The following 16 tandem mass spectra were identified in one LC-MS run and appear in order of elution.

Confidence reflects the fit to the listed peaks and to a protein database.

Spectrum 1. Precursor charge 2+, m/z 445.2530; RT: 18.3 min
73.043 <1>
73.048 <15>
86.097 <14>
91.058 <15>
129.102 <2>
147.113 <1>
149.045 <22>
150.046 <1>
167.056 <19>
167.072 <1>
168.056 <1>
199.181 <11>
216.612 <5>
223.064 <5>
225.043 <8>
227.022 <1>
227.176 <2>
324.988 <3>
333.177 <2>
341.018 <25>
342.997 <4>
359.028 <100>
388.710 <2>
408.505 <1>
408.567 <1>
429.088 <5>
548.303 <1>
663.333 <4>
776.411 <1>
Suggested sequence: LLDSKGEK
Probability: 0.90
Other contenders: none in contention
Matched intensity: 15% | Bonds covered: 5 of 7
Fragment matches: 86.097 immonium L/I; 199.181 a2; 663.333 y6; 129.102 y1-H2O; 227.176 b2; 333.177 y3; 388.710 y7++; 776.411 y7; 147.113 y1; 548.303 y5

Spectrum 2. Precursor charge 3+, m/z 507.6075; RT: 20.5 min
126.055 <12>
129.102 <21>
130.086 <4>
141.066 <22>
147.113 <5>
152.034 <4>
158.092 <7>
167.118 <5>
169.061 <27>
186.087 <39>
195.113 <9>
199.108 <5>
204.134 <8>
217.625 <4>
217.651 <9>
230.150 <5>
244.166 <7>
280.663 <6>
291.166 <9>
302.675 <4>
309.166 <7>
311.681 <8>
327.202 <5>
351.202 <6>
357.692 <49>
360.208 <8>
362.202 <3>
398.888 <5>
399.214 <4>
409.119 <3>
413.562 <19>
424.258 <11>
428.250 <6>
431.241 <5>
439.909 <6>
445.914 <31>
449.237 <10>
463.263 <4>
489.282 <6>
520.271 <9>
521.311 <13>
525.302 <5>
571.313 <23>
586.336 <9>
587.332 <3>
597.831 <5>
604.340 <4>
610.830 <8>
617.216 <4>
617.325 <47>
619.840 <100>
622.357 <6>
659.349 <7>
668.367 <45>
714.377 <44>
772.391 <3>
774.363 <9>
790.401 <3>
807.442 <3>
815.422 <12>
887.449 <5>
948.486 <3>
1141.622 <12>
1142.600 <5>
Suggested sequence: ANPPPTKTPPASASGK
Probability: 0.99
Other contenders: none in contention
Matched intensity: 79% | Bonds covered: 12 of 15
Fragment matches: 619.840 y13++; 357.692 y8++; 617.325 y7; 668.367 y14++; 714.377 y8; 186.087 b2; 445.914 y14+++; 169.061 b2-NH3; 571.313 y12++; 129.102 y1-H2O; 413.562 y13+++; 521.311 internal PPPTK; 1141.622 y12; 815.422 y9; 424.258 internal PPTK; 449.237 y5; 195.113 internal PP; 520.271 y6; 291.166 y3; 204.134 y2; 610.830 y13-H2O++; 309.166 y7++; 659.349 b14++; 158.092 a2; 428.250 internal PTKT; 622.357 internal PPPTKT; 167.118 internal PP-CO; 327.202 internal PTK; 147.113 y1; 199.108 internal PT; 230.150 internal TK; 525.302 internal PPTKT; 130.086 y1-NH3; 463.263 y10-H2O++; 399.214 y9-H2O++; 790.401 b8-NH3; 362.202 y4; 807.442 b8

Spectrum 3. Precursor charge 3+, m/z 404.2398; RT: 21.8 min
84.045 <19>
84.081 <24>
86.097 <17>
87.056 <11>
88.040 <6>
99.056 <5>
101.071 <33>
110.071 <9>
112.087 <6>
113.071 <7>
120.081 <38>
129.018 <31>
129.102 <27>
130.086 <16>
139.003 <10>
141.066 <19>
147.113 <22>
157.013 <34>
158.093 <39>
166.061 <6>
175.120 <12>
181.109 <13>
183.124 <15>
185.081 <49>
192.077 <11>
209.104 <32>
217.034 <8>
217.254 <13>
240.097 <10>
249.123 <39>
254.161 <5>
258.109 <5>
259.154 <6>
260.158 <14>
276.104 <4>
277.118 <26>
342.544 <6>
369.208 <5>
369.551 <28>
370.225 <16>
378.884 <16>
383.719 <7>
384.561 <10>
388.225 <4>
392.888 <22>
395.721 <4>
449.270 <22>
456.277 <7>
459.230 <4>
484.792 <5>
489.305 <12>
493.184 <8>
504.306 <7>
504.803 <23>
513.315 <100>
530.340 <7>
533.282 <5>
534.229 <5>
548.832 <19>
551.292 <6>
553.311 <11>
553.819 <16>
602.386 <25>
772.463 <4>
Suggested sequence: NAPRELNRLK
Probability: 0.99
Other contenders: none in contention
Matched intensity: 34% | Bonds covered: 5 of 9
Fragment matches: 513.315 y8++; 158.093 a2; 129.102 y1-H2O; 84.081 immonium K-NH3; 504.803 y8-NH3++; 147.113 y1; 548.832 y9++; 84.045 immonium E-H2O; 86.097 immonium L/I; 130.086 y1-NH3; 87.056 a1; 530.340 y4; 504.306 y8-H2O++; 456.277 y7-NH3++; 112.087 immonium R-NH3; 342.544 y8+++; 772.463 y6

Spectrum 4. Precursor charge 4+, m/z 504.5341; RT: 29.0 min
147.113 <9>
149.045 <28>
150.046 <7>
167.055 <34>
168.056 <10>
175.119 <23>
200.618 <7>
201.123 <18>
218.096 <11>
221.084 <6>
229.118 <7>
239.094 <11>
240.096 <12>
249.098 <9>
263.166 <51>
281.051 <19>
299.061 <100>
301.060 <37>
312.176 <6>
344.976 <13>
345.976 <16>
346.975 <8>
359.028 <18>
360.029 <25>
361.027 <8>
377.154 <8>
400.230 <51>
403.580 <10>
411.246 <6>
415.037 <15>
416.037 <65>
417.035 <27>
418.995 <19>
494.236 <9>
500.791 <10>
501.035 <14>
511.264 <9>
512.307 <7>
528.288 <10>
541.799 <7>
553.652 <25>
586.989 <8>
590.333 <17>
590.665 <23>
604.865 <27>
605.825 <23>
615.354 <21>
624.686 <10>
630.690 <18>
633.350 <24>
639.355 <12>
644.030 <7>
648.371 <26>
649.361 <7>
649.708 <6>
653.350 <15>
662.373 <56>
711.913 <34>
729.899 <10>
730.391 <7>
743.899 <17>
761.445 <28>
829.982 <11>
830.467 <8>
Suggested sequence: VEQHVVDGKERTLLVHR
Probability: 0.99
Other contenders: none in contention
Matched intensity: 23% | Bonds covered: 11 of 16
Fragment matches: 662.373 y11++; 711.913 y12++; 761.445 y13++; 604.865 y10++; 553.652 y14+++; 175.119 y1; 201.123 a2; 639.355 y16+++; 829.982 y14++; 403.580 y10+++; 494.236 b4; 229.118 b2; 512.307 y8++; 411.246 y3; 312.176 y2

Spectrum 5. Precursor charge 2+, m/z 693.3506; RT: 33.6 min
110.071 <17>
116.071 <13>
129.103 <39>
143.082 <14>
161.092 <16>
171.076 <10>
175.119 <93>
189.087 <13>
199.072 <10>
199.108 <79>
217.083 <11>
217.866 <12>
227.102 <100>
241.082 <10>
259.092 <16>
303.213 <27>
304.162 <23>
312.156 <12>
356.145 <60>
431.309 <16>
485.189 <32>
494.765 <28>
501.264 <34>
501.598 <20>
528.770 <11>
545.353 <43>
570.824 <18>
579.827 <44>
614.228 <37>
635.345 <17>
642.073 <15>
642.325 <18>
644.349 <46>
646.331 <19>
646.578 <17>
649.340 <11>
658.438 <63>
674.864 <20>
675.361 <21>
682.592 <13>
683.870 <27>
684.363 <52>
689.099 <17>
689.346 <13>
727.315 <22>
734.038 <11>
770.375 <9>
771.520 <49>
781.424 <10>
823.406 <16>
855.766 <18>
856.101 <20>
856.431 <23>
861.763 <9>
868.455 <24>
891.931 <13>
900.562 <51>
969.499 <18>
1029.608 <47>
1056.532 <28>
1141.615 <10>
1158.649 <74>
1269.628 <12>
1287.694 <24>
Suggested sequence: ESLSTSSDLYKR
Probability: 0.90
Other contenders: none in contention
Matched intensity: 15% | Bonds covered: 7 of 11
Fragment matches: 175.119 y1; 1056.532 y9; 303.213 y2; 868.455 y7; 969.499 y8; 189.087 a2; 312.156 b3-H2O; 528.770 y9++; 217.083 b2; 781.424 y6; 199.072 b2-H2O

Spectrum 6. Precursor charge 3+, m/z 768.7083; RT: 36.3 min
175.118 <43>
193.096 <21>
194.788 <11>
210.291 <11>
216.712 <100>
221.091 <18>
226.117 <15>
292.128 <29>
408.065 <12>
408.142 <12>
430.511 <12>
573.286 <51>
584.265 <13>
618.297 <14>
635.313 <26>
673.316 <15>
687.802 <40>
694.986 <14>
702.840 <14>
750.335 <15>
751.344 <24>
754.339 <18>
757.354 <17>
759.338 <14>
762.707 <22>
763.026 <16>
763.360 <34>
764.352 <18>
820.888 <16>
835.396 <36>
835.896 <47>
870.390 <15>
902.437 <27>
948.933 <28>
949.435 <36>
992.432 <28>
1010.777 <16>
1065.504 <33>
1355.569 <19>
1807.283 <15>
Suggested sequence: GYAVGAQPRPSANREDFSPER
Probability: 0.90
Other contenders: none in contention
Matched intensity: 46% | Bonds covered: 6 of 20
Fragment matches: 835.896 b16++ 13C; 175.118 y1; 949.435 y17-NH3++ 13C; 835.396 b16++; 763.360 prec-NH3+++ 13C; 1065.504 b20++; 292.128 b3; 948.933 y17-NH3++; 635.313 y5; 762.707 prec-H2O+++; 193.096 a2; 221.091 b2; 820.888 y14-NH3++; 763.026 prec-NH3+++; 750.335 y6; 618.297 y5-NH3; 702.840 y12++

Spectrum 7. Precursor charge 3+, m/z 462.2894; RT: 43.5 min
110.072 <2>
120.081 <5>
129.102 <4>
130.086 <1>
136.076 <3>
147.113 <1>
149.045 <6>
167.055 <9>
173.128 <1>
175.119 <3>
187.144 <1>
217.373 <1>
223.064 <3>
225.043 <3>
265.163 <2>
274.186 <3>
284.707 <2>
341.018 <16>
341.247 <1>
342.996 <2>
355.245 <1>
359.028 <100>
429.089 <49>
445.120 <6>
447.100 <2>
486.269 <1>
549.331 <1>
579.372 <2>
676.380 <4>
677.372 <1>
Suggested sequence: RRLAVLPYQLR
Probability: 0.90
Other contenders: none in contention
Matched intensity: 6% | Bonds covered: 3 of 10
Fragment matches: 676.380 y5; 175.119 y1; 136.076 immonium Y; 579.372 b5-NH3; 355.245 b6++; 549.331 b9++

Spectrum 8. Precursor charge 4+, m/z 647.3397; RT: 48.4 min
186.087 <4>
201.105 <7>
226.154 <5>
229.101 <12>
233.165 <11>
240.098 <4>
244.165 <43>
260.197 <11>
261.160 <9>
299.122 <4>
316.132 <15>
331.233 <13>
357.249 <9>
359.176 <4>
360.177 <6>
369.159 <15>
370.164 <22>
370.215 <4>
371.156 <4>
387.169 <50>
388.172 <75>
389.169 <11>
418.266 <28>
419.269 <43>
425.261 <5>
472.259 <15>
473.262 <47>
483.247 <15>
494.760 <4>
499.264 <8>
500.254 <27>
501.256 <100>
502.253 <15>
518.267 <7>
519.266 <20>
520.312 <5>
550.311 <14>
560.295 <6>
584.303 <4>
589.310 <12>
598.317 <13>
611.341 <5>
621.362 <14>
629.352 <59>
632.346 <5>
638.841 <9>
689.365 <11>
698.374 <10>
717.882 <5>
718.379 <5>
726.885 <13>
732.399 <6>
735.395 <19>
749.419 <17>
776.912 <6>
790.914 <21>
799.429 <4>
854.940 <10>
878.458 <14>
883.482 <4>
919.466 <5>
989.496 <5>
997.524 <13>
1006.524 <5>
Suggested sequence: IFLSERHNPTVTGQQEQTYLPK
Probability: 0.99
Other contenders: none in contention
Matched intensity: 29% | Bonds covered: 13 of 21
Fragment matches: 244.165 y2; 790.914 b14++; 749.419 y6; 621.362 y5; 878.458 y7; 598.317 b10++; 726.885 b13++; 997.524 b8; 589.310 b10-H2O++; 233.165 a2; 689.365 b12-H2O++; 698.374 b12++; 854.940 b15++; 357.249 y3; 261.160 b2; 638.841 b11-H2O++; 499.264 b8++; 732.399 y6-NH3; 520.312 y4; 226.154 y2-H2O; 718.379 b13-NH3++; 989.496 y8-NH3; 1006.524 y8; 717.882 b13-H2O++; 919.466 b16++; 883.482 b7; 584.303 internal PTVTGQ; 494.760 y8-H2O++

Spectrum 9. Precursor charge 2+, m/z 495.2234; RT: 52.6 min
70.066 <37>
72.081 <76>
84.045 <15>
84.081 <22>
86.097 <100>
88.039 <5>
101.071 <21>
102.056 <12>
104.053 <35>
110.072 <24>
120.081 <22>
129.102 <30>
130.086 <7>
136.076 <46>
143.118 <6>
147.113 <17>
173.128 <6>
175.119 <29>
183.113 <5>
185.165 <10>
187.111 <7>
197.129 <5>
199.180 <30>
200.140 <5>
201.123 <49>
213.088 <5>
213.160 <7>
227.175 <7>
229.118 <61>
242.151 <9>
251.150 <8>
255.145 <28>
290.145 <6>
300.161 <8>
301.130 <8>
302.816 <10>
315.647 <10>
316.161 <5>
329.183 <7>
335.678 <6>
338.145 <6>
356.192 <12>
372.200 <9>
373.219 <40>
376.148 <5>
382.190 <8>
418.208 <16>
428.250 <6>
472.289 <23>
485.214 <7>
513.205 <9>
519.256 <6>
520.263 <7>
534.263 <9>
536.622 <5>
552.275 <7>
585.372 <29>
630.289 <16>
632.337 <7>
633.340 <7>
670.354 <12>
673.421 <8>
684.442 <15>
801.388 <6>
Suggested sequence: VEMPDYHV
Probability: 0.95
Other contenders: none in contention
Matched intensity: 41% | Bonds covered: 4 of 7
Fragment matches: 72.081 immonium V; 229.118 b2; 201.123 a2; 136.076 immonium Y; 70.066 immonium P; 104.053 immonium M; 255.145 y2; 110.072 immonium H; 630.289 y5; 418.208 y3; 84.045 immonium E-H2O; 102.056 immonium E; 315.647 y5++; 513.205 internal PDYH; 88.039 immonium D; 376.148 internal PDY
Probably mixed in: KDNIQAMVIVPTR, 3+, precursor 495.61. Ions: 175.119 y1; 373.219 y3; 472.289 y4; 585.372 y5; 670.354 b6; 684.442 y6; 801.388 b7

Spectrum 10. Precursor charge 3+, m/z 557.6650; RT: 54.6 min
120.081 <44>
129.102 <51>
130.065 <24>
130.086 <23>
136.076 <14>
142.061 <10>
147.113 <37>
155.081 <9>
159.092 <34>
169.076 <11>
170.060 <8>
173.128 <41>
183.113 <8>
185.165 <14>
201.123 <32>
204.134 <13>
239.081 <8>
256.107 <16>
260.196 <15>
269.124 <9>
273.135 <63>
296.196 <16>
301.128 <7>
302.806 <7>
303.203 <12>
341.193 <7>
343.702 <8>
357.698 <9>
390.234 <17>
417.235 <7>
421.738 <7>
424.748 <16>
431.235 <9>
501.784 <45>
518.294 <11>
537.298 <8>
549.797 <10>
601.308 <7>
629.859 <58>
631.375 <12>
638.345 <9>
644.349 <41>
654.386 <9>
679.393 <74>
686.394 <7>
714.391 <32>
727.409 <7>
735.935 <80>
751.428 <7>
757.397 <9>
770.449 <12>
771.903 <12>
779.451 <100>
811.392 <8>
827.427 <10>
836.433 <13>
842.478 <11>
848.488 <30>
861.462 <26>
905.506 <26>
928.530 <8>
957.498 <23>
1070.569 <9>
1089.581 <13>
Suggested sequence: LSLVSRSPSLLQSGVK
Probability: 0.99
Other contenders: none in contention
Matched intensity: 44% | Bonds covered: 9 of 15
Fragment matches: 779.451 y15++; 735.935 y14++; 679.393 y13++; 629.859 y12++; 129.102 y1-H2O; 173.128 a2; 147.113 y1; 201.123 b2; 130.086 y1-NH3; 390.234 y4; 296.196 b3-H2O; 303.203 y3; 631.375 y6; 770.449 y15-H2O++; 518.294 y5; 183.113 b2-H2O; 341.193 internal RSP

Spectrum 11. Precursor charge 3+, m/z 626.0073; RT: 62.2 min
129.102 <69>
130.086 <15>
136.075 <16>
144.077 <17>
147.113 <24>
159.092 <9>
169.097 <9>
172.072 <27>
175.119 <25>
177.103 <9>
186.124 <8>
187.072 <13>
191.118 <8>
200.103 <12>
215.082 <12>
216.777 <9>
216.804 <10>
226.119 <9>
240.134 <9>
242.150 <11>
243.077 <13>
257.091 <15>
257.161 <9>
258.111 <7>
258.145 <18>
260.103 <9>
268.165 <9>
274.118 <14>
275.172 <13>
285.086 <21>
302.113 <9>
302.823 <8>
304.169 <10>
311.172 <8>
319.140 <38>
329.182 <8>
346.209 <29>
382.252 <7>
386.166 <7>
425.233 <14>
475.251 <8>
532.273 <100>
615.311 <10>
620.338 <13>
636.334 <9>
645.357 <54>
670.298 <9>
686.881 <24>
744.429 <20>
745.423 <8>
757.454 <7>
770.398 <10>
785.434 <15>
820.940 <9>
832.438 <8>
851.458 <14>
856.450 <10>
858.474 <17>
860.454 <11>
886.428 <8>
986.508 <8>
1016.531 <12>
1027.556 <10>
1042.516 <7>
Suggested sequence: FAERPALLELERFER
Probability: 0.90
Other contenders: none in contention
Matched intensity: 16% | Bonds covered: 6 of 14
Fragment matches: 175.119 y1; 686.881 y11++; 785.434 b7; 851.458 b14++; 425.233 y6++; 620.338 prec-NH3+++; 1027.556 b9; 304.169 y4++; 226.119 y3++; 820.940 y13-NH3++; 832.438 y6-NH3; 191.118 a2

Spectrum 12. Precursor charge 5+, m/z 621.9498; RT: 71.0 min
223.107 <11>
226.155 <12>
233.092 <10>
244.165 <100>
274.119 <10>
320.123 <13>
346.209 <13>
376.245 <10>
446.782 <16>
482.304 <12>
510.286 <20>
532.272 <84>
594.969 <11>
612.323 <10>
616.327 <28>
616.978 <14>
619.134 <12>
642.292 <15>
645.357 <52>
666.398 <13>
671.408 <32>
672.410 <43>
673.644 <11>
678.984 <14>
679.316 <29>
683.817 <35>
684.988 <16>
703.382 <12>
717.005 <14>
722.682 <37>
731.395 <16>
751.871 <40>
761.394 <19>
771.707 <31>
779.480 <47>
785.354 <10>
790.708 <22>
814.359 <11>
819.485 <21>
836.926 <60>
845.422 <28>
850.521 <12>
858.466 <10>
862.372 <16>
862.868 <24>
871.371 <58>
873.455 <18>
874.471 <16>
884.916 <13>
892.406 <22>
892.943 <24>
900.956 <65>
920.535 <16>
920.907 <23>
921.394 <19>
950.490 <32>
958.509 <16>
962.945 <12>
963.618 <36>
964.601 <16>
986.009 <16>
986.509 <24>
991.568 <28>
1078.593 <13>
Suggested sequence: LLREPGLLAVQGLPEGLAFRRPAEYDPK
Probability: 0.90
Other contenders: none in contention
Matched intensity: 18% | Bonds covered: 7 of 27
Fragment matches: 244.165 y2; 779.480 b7; 672.410 b13-NH3++; 873.455 y15++; 958.509 y17++; 446.782 b8++; 666.398 b6; 482.304 b9++; 226.155 y2-H2O

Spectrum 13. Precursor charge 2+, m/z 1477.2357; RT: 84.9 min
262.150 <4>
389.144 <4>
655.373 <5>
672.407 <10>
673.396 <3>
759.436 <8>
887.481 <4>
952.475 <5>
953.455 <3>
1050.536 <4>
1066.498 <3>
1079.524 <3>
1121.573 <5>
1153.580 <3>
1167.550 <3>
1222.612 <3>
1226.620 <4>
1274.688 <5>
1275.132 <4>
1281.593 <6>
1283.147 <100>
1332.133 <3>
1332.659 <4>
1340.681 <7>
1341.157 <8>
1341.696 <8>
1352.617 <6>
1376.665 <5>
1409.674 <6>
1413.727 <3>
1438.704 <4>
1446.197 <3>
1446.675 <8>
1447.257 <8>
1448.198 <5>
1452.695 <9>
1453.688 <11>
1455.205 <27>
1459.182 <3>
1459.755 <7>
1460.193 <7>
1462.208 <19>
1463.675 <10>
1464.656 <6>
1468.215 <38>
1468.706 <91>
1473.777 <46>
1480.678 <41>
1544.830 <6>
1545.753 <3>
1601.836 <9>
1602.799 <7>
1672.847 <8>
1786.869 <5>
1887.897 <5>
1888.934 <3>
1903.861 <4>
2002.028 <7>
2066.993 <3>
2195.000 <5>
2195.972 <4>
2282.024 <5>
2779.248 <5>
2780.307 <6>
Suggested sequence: SWDIFFRNTNAGAPPGTAYQSPLSLSR
Probability: 0.99
Other contenders: none in contention
Matched intensity: 70% | Bonds covered: 15 of 26
Fragment matches: 1283.147 y24++; 1468.706 prec-NH3++; 1473.777 y14; 1480.678 b13; 1468.215 prec-H2O++; 1453.688 a13 13C; 1463.675 b13-NH3; 672.407 y6; 1601.836 y16; 1452.695 a13; 1672.847 y17; 759.436 y7; 1340.681 y25++; 2002.028 y20; 1352.617 b11; 1409.674 b12; 1544.830 y15; 1281.593 b10; 952.475 b7; 2282.024 b21; 655.373 y6-NH3; 2195.000 b20; 1121.573 y10; 1226.620 y23++; 389.144 b3; 262.150 y2; 887.481 y8; 1167.550 b9; 1066.498 b8; 2066.993 b19

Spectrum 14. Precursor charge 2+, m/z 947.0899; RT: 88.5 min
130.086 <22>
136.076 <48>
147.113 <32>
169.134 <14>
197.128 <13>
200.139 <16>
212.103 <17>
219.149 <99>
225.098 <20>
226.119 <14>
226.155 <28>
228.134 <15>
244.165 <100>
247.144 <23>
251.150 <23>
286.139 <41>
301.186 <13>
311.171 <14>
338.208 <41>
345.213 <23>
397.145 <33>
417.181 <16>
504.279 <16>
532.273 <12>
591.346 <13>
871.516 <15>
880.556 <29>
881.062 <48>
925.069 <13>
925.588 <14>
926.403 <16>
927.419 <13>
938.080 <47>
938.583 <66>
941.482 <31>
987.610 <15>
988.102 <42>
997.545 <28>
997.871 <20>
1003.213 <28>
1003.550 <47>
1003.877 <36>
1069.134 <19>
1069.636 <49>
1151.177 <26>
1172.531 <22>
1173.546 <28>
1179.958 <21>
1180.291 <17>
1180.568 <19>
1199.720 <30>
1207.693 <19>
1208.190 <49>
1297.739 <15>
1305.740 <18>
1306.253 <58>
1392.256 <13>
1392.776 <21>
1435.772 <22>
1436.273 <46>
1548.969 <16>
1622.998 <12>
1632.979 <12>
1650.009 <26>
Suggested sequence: [Gln->pyro-Glu]-QILLPFRKPLIVFTPK
Probability: 0.90
Other contenders: none in contention
Matched intensity: 25% | Bonds covered: 5 of 15
Fragment matches: 244.165 y2; 938.583 prec-NH3++; 938.080 prec-H2O++; 338.208 b3; 147.113 y1; 226.155 y2-H2O; 1650.009 b14; 345.213 y3; 130.086 y1-NH3; 1548.969 b13; 591.346 y5; 197.128 a2; 1632.979 b14-NH3

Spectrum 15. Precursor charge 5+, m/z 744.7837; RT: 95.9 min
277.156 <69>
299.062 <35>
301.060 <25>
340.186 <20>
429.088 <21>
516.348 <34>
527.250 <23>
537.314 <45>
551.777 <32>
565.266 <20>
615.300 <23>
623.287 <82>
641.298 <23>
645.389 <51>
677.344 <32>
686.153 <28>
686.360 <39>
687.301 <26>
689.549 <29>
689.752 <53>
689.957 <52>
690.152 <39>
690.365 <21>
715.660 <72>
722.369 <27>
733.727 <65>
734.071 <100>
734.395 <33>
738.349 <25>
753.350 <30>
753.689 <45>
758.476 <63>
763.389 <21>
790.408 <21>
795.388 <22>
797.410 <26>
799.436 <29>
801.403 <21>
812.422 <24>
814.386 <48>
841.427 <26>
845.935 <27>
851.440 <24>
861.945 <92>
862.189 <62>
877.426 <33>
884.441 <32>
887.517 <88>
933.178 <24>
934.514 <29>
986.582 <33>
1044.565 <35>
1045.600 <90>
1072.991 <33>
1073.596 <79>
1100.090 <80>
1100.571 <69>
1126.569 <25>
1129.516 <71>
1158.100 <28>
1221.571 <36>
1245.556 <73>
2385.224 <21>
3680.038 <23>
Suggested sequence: YLPELM[Oxidation]AEKDSLDPSFTHAMQLLSVEIEKIQK
Probability: 0.90
Other contenders: none in contention
Matched intensity: 32% | Bonds covered: 9 of 31
Fragment matches: 887.517 y7; 1100.090 y19++; 277.156 b2; 733.727 y19+++; 758.476 y6; 689.752 y30^5 13C; 689.957 y30^5 13C2; 645.389 y5; 537.314 y9++; 690.152 y30^5 13C3; 516.348 y4; 1072.991 b19-NH3++; 986.582 y8; 689.549 y30^5; 934.514 y16++; 687.301 internal PELM[Oxidation]AE; 641.298 internal PSFTHA; 340.186 internal LPE

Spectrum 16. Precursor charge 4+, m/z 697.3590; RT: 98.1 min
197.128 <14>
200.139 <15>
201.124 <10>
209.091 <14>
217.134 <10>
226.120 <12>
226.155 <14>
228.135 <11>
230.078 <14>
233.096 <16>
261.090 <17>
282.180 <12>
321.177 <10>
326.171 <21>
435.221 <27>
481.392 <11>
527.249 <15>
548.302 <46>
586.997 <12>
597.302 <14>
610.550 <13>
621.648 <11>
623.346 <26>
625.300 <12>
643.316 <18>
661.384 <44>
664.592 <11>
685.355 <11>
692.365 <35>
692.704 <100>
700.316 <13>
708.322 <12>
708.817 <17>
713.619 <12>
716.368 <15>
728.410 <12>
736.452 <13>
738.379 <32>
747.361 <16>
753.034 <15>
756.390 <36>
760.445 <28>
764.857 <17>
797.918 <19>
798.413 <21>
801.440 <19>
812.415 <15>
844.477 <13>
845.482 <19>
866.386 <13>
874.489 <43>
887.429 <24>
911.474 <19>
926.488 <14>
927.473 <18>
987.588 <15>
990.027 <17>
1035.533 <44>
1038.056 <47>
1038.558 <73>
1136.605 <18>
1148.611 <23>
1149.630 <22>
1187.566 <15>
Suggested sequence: EASRQALMDNANNLEAALNVLLNSSK
Probability: 0.99
Other contenders: none in contention
Matched intensity: 28% | Bonds covered: 13 of 25
Fragment matches: 548.302 y5; 661.384 y6; 874.489 y8; 756.390 b7; 738.379 b7-H2O; 760.445 y7; 435.221 y4; 887.429 b8; 643.316 b6; 764.857 b14++; 987.588 y9; 1187.566 b11; 708.322 b13++; 625.300 b6-H2O; 321.177 y3

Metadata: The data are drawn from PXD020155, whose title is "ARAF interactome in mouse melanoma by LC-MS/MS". The specimen is from Mus musculus. Experimental condition: strain: NRAS-mutated mouse melanoma cells; material: cultured melanoma cells; medium: HAM F-12 with 10% fetal bovine serum; extract: anti-ARAF immunoprecipitation, on-bead tryptic digest. Digestion protease: trypsin. The mass spectrometer used was Q Exactive HF-X, with HCD as the fragmentation method.